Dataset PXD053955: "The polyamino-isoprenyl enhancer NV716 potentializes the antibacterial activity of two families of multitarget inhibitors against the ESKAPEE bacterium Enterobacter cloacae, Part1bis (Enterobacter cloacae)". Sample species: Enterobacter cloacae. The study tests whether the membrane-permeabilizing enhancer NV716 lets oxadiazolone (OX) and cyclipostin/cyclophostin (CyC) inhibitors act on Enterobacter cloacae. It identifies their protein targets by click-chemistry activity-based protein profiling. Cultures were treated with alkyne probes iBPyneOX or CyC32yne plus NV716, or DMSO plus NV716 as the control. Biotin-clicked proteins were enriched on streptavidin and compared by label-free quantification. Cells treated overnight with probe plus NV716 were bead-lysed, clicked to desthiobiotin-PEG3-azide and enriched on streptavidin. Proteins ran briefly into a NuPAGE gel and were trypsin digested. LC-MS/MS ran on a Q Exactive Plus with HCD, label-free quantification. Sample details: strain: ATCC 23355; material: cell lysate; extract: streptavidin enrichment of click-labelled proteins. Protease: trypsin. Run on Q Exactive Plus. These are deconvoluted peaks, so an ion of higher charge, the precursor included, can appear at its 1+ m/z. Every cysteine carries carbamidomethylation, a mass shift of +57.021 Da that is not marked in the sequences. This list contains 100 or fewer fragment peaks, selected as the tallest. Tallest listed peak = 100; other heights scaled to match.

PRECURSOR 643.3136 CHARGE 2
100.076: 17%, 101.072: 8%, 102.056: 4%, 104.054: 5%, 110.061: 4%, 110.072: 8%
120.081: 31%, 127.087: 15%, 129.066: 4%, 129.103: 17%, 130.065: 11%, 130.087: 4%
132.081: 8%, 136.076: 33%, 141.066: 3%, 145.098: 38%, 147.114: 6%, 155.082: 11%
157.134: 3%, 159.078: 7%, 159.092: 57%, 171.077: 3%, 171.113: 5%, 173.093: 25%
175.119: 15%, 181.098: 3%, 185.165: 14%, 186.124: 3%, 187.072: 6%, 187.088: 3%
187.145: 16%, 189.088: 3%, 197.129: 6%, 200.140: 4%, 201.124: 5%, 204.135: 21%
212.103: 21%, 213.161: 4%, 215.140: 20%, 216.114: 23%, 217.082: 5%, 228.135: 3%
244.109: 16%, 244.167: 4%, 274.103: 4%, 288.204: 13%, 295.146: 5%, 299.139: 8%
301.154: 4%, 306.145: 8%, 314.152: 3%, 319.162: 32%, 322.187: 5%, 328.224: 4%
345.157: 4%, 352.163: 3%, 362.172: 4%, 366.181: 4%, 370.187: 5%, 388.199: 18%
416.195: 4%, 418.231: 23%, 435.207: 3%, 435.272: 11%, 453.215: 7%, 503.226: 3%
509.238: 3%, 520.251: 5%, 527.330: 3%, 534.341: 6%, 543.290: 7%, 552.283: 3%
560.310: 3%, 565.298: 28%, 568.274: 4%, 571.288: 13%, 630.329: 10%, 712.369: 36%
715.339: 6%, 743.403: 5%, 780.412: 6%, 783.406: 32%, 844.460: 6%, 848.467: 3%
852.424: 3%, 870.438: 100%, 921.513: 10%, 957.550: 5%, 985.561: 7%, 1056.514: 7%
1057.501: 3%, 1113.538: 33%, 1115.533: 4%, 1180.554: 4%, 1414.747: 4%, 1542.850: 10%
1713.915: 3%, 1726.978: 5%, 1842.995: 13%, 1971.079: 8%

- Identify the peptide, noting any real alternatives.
  ATGWSAFFVDGK - near certain

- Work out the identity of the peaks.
  - immonium F, 120.08
- y1-H2O, 129.10
- y1-NH3, 130.09
- TG-H2O internal, 141.07
- a2, 145.10
- y1, 147.11
- b2-H2O, 155.08
- TG internal, 159.08
- immonium W, 159.09
- b2, 173.09
- y2-H2O, 186.12
- y2, 204.14
- b3-H2O, 212.10
- GW-CO internal, 216.11
- GW internal, 244.11
- FF internal, 295.15
- y3-H2O, 301.15
- SAF internal, 306.15
- y3, 319.16
- TGW internal, 345.16
- FVD internal, 362.17
- AFF internal, 366.18
- a4, 388.20
- b4, 416.20
- y4, 418.23
- SAFF internal, 453.22
- b5, 503.23
- FFVD internal, 509.24
- y9-NH3 2+, 520.25
- y5, 565.30
- y6, 712.37
- y7, 783.41
- y8-H2O, 852.42
- y8, 870.44
- y9, 1056.51
- y10, 1113.54

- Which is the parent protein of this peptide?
  DNA topoisomerase 1 (topA, A0ABD0BXG8), residues 848 to 859.

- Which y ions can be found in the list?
  y1, y2, y3, y4, y5, y6, y7, y8, y9 and y10.